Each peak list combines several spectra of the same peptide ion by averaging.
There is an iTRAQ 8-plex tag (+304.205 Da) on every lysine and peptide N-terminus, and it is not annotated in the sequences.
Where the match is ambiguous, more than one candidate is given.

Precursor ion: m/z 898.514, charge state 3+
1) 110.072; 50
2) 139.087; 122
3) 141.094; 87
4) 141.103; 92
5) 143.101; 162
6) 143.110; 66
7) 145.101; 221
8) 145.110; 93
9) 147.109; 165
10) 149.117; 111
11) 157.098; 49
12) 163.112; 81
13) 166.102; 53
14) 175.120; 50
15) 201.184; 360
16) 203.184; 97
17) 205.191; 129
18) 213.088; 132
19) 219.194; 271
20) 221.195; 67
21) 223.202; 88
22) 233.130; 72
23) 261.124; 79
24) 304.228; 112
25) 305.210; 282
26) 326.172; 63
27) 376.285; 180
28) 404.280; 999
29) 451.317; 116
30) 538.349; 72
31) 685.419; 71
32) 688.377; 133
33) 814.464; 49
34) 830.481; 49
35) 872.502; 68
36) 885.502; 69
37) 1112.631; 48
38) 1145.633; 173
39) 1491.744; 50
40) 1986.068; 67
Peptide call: VPYVGVDKDNLAEFSK, probability 0.99
Theoretical neutral mass: 2692.5204 Da
Matched intensity: 40%
Backbone bonds with an ion: 8 of 15
Source protein: D-galactose/methyl-galactoside binding periplasmic protein MglB (mglB, P0AEE5)
Location: 316-331
Taxon: Escherichia coli
Stretches of unproven order: P2-D7, K8-D9, N10-L11
Annotated peaks:
b1 404.280
cleaved tag 305.210
a1 376.285
y15 2+ 1145.633
y1 451.317
y2 538.349
y3 685.419
y5 885.502
y9 2+ 830.481
y4 814.464
y7 1112.631

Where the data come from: Sample origin: Escherichia coli. Fragmentation used: HCD.